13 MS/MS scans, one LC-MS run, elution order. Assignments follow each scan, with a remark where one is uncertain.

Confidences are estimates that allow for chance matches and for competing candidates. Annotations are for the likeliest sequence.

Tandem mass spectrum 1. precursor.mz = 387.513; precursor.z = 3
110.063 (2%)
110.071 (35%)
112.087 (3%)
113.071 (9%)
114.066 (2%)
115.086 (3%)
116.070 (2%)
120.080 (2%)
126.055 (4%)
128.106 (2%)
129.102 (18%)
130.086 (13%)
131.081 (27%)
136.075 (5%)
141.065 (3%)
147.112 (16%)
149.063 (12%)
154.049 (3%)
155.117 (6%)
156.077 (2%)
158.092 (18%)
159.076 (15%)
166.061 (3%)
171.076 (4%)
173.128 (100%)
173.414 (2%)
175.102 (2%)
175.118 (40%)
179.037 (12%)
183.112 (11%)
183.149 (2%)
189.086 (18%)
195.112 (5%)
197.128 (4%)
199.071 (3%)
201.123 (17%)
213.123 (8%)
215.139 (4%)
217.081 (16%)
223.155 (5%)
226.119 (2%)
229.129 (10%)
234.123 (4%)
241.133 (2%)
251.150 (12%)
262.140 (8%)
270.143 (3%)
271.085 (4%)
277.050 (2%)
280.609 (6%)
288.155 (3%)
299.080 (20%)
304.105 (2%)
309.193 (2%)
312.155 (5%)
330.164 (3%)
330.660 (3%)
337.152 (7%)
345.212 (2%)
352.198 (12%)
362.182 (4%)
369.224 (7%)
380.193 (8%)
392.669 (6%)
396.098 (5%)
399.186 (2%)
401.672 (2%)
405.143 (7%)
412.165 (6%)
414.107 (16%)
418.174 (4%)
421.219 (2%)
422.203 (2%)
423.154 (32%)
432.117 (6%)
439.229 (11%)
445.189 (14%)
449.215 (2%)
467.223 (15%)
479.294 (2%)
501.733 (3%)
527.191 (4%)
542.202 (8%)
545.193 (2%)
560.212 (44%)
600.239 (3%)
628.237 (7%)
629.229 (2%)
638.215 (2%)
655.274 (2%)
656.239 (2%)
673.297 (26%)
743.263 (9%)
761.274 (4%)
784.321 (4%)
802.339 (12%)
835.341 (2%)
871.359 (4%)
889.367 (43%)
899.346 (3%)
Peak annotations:
  110.071 immonium H
  129.102 y1-H2O
  130.086 y1-NH3
  131.081 a2
  141.065 b2-H2O
  147.112 y1
  159.076 b2
  262.140 y2
  270.143 internal-SLS-H2O
  280.609 y4 2+
  288.155 internal-SLS
  312.155 internal-LSE-H2O
  330.164 internal-LSE
  337.152 y5 2+
  362.182 internal-ELH-H2O
  380.193 internal-ELH
  392.669 y6-H2O 2+
  401.672 y6 2+
  405.143 y3-H2O
  412.165 internal-LHC[+58.0055]
  414.107 internal-HC[+58.0055]D
  423.154 y3
  445.189 y7 2+
  467.223 internal-SELH
  501.733 y8 2+
  527.191 internal-LHC[+58.0055]D
  542.202 y4-H2O
  560.212 y4
  673.297 y5
  784.321 y6-H2O
  802.339 y6
  871.359 y7-H2O
  889.367 y7
Candidate peptides:
#1 ASLSELHC[+58.0055]DK - 90%
Precursor neutral mass: 1159.517 Da

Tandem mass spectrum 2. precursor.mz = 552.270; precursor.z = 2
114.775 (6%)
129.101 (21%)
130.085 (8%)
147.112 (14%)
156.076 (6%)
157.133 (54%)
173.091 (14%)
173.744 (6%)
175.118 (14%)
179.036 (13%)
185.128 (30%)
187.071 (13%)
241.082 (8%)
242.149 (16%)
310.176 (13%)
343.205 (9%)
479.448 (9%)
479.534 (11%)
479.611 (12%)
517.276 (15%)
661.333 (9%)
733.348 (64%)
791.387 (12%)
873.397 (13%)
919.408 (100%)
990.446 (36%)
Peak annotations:
  157.133 a2
  175.118 y1
  185.128 b2
  187.071 internal-GE
  242.149 b3
  517.276 y4
  733.348 y6
  919.408 y8
  990.446 y9
Candidate peptides:
#1 LAGESES(fo)NLR - 80%
Precursor neutral mass: 1102.525 Da

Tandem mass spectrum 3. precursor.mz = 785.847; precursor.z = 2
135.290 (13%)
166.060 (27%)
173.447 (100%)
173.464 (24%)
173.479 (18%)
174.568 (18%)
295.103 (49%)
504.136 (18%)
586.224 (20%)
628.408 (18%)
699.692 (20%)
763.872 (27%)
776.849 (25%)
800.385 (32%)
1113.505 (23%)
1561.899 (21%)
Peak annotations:
  166.060 b1
  295.103 b2
  586.224 b4
  776.849 precursor-H2O 2+
  800.385 y7
Candidate peptides:
#1 (fo)-HEYQANGPEDLNR - 35%
Precursor neutral mass: 1569.679 Da

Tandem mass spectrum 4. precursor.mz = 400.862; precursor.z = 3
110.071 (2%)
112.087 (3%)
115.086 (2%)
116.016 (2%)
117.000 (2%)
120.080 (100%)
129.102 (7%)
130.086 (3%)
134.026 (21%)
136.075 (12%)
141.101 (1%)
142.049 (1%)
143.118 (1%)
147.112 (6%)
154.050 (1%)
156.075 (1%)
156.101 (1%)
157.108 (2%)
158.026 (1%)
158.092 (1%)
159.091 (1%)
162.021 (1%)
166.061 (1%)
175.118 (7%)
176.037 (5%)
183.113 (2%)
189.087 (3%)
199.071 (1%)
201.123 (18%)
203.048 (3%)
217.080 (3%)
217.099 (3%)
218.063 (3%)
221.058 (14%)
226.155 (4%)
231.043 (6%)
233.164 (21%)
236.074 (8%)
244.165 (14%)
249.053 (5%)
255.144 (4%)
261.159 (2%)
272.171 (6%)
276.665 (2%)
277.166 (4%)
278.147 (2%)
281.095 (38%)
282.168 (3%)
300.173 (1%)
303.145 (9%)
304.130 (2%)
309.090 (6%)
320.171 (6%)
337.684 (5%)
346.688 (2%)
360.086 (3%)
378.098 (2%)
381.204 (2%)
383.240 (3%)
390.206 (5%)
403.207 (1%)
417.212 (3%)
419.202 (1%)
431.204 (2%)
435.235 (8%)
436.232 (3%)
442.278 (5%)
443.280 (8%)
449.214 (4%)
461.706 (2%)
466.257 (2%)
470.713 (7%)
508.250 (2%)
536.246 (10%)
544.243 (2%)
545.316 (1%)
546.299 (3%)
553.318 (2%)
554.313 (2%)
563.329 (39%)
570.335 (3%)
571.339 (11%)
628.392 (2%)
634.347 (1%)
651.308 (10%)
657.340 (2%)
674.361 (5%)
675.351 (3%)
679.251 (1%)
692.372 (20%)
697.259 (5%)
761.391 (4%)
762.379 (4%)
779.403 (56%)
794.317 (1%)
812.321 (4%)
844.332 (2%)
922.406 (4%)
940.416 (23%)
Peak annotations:
  112.087 immonium R-NH3
  120.080 immonium F
  129.102 y1-H2O
  130.086 y1-NH3
  136.075 immonium Y
  147.112 y1
  189.087 internal-SE-CO
  199.071 internal-SE-H2O
  217.080 internal-SE
  221.058 internal-C[+58.0055]S-CO
  226.155 y2-H2O
  231.043 internal-C[+58.0055]S-H2O
  233.164 a2
  244.165 y2
  249.053 internal-C[+58.0055]S
  261.159 b2
  281.095 internal-FC[+58.0055]-CO
  282.168 y4 2+
  309.090 internal-FC[+58.0055]
  320.171 internal-YR
  337.684 y5-H2O 2+
  346.688 y5 2+
  360.086 internal-C[+58.0055]SE-H2O
  378.098 internal-C[+58.0055]SE
  383.240 y3-NH3
  390.206 y6 2+
  431.204 internal-EYR-H2O
  449.214 internal-EYR
  461.706 y7-H2O 2+
  470.713 y7 2+
  536.246 internal-SEYR
  544.243 y8 2+
  545.316 y4-H2O
  546.299 y4-NH3
  563.329 y4
  674.361 y5-H2O
  692.372 y5
  761.391 y6-H2O
  762.379 y6-NH3
  779.403 y6
  922.406 y7-H2O
  940.416 y7
Candidate peptides:
#1 LFC[+58.0055]SEYRPK - 90%
Precursor neutral mass: 1199.564 Da

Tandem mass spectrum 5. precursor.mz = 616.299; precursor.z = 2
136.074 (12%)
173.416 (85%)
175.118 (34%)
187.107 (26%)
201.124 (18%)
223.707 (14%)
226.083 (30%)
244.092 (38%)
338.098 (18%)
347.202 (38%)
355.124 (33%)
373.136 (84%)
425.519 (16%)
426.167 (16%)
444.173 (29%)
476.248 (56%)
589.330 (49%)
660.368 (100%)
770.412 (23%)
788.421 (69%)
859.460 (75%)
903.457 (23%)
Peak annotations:
  175.118 y1
  226.083 b2-H2O
  244.092 b2
  347.202 y3
  355.124 b3-H2O
  373.136 b3
  426.167 b4-H2O
  444.173 b4
  476.248 y4
  589.330 y5
  660.368 y6
  770.412 y7-H2O
  788.421 y7
  859.460 y8
Candidate peptides:
#1 (fo)-TNEAQAIETAR - 90%
Monoisotopic mass: 1230.5840 Da
Matched intensity: 76%
Backbone bonds with an ion: 8 of 10
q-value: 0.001
Precursor neutral mass: 1230.583 Da
Order not fixed by the main ion series: T1-N2, T9-A10

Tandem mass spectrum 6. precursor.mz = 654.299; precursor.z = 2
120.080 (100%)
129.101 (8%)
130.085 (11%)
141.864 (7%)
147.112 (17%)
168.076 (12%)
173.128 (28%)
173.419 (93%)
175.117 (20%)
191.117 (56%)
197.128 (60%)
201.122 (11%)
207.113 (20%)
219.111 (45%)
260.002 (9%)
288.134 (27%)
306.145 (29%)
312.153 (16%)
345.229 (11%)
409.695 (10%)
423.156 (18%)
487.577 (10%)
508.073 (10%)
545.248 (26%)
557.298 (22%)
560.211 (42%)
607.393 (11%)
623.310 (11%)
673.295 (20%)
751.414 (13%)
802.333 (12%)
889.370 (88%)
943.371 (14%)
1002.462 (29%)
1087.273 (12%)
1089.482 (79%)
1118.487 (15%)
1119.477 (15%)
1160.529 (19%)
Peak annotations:
  120.080 immonium F
  129.101 y1-H2O
  130.085 y1-NH3
  147.112 y1
  173.128 internal-SL-CO
  191.117 a2
  201.122 internal-SL
  219.111 b2
  288.134 b3-H2O
  306.145 b3
  423.156 y3
  545.248 y9 2+
  560.211 y4
  673.295 y5
  802.333 y6
  889.370 y7
  1002.462 y8
  1089.482 y9
  1160.529 y10
Candidate peptides:
#1 FASLSELHC[+58.0055]DK - 90%
Precursor neutral mass: 1306.583 Da

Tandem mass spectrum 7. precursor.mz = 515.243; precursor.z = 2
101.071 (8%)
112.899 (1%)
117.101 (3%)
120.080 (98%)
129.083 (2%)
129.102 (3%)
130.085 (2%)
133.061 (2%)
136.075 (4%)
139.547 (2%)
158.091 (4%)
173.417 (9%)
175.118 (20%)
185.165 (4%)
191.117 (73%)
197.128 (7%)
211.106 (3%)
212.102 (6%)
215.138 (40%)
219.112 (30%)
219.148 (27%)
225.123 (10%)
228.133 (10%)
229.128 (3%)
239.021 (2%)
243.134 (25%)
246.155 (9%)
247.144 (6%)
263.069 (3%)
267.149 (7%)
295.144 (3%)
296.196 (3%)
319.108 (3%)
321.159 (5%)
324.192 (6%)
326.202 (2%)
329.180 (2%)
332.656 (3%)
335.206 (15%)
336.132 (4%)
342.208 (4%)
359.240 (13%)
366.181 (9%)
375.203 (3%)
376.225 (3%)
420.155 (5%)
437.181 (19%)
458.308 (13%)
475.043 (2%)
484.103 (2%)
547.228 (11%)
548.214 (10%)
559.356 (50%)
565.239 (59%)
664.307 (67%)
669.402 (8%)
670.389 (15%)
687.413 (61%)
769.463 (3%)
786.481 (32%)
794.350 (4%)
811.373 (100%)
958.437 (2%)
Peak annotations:
  101.071 immonium Q
  120.080 immonium F
  158.091 y1-NH3
  175.118 y1
  191.117 a2
  219.112 b2
  219.148 internal-FV-CO
  228.133 internal-VQ
  247.144 internal-FV
  263.069 internal-TC[+58.0055]
  267.149 internal-FF-CO
  295.144 internal-FF
  319.108 y2-NH3
  329.180 internal-VQT
  332.656 y5 2+
  336.132 y2
  366.181 b3
  375.203 internal-FVQ
  420.155 y3-NH3
  437.181 y3
  547.228 y4-H2O
  548.214 y4-NH3
  565.239 y4
  664.307 y5
  794.350 y6-NH3
  811.373 y6
  958.437 y7
Candidate peptides:
#1 AFFVQTC[+58.0055]R - 90%
Precursor neutral mass: 1028.471 Da

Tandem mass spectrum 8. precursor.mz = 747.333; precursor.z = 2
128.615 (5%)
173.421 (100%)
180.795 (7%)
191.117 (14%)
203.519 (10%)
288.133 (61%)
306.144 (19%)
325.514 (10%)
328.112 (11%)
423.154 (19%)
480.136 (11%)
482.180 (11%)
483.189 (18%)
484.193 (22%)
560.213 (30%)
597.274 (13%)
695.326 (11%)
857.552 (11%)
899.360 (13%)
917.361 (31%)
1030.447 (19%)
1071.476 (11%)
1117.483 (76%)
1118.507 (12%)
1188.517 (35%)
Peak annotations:
  288.133 b3-H2O
  306.144 b3
  423.154 y3
  560.213 y4
  899.360 y7-H2O
  917.361 y7
  1030.447 y8
  1117.483 y9
  1188.517 y10
Candidate peptides:
#1 GTFASLS[+27.9949]ELHC[+58.0055]DK - 40%
Precursor neutral mass: 1492.651 Da

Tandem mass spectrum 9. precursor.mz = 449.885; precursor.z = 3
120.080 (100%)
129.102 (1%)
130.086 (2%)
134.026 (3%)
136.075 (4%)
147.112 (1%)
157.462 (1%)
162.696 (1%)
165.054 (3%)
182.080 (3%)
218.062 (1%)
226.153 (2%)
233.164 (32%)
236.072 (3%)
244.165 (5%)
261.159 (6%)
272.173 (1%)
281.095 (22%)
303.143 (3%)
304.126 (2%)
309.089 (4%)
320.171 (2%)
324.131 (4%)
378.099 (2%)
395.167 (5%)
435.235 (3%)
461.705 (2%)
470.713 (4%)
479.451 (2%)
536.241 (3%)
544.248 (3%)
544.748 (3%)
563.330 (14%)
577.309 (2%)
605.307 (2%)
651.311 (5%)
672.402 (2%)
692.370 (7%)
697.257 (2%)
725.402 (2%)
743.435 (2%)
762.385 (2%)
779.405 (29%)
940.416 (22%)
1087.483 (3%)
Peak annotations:
  120.080 immonium F
  129.102 y1-H2O
  130.086 y1-NH3
  136.075 immonium Y
  147.112 y1
  226.153 y2-H2O
  233.164 a2
  244.165 y2
  261.159 b2
  281.095 internal-FC[+58.0055]-CO
  309.089 internal-FC[+58.0055]
  320.171 internal-YR
  378.099 internal-C[+58.0055]SE
  461.705 y7-H2O 2+
  470.713 y7 2+
  544.248 y8 2+
  544.748 y8 2+ isotope
  563.330 y4
  692.370 y5
  762.385 y6-NH3
  779.405 y6
  940.416 y7
  1087.483 y8
Candidate peptides:
#1 FLFC[+58.0055]SEYRPK - 90%
Precursor neutral mass: 1346.633 Da

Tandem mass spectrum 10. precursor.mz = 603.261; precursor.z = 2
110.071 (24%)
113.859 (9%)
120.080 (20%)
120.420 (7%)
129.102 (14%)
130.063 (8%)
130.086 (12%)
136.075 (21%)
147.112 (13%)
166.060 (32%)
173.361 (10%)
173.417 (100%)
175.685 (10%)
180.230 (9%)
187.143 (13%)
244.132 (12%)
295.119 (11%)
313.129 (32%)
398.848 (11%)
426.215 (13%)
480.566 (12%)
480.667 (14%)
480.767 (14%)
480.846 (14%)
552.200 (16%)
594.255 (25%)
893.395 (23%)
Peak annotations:
  110.071 immonium H
  120.080 immonium F
  129.102 y1-H2O
  130.086 y1-NH3
  147.112 y1
  166.060 b1
  244.132 y2-H2O
  295.119 b2-H2O
  313.129 b2
  426.215 b3
  552.200 y4
  594.255 precursor-H2O 2+
  893.395 y7
Candidate peptides:
#1 [+27.9949]-HFILDEC[+58.0055]DK - 40%
Precursor neutral mass: 1204.507 Da

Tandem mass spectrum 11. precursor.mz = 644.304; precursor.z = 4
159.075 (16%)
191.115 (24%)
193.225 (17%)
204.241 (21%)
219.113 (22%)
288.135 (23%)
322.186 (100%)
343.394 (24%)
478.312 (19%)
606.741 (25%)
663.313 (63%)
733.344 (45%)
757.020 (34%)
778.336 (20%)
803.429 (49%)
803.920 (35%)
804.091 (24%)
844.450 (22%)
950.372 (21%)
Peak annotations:
  159.075 b2
  219.113 y3 2+
  288.135 b3-H2O
  322.186 y2
  478.312 internal-KLHV
  663.313 y5
  733.344 y18 3+
  757.020 y19 3+
  778.336 y6
Candidate peptides:
#1 GTFASLSELHC[+58.0055]DKLHVDPEN[+0.9840]FR - 90%
Precursor neutral mass: 2573.187 Da

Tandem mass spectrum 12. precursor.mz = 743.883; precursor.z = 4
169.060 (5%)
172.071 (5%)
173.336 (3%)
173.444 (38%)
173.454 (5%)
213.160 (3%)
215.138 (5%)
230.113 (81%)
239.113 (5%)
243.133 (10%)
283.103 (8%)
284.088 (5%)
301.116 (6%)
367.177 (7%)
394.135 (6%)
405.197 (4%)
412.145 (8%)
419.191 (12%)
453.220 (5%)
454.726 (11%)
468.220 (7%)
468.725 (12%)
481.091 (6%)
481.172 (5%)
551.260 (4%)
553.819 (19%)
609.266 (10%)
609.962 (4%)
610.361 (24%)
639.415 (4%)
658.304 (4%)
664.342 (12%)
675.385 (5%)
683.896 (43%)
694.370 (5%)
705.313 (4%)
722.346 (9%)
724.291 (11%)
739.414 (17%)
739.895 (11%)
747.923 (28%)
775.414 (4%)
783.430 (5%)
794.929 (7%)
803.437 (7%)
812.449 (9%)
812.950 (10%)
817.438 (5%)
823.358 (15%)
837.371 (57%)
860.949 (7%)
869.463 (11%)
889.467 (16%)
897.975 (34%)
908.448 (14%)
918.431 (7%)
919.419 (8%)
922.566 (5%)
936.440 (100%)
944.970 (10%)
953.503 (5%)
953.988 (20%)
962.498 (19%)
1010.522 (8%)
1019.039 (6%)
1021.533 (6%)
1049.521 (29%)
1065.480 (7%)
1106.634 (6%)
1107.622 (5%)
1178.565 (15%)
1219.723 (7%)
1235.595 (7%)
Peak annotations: none
Candidate peptides: unassigned
Precursor neutral mass: 2971.503 Da

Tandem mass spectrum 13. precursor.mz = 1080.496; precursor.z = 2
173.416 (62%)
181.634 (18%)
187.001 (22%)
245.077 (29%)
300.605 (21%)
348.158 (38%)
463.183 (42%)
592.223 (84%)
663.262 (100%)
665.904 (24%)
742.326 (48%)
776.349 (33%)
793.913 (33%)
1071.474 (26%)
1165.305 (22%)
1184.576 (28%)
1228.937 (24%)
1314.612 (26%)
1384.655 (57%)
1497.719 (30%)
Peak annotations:
  245.077 internal-DE
  348.158 b3
  463.183 b4
  592.223 b5
  663.262 b6
  742.326 y6
  776.349 b7
  1071.474 y9
  1184.576 y10
  1384.655 y12
  1497.719 y13
Candidate peptides:
#1 (fo)-TAFDEAIAELDTLSEESYK - 40%
Precursor neutral mass: 2158.977 Da

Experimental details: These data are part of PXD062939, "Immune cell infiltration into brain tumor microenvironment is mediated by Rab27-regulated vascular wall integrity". Sample organism: Mus musculus. Brains digested with collagenase/dispase, Percoll cleanup, anti-CD31-APC FACS sorting into RIPA lysis buffer; label-free LC-MS/MS on Orbitrap Fusion (MS1 120k, HCD MS2 15k), Mascot search, Scaffold spectral counting. The sample: genotype: Rab27a/b double heterozygous; time: 3 months of age. Digestion: trypsin. Spectrometer: Orbitrap Fusion.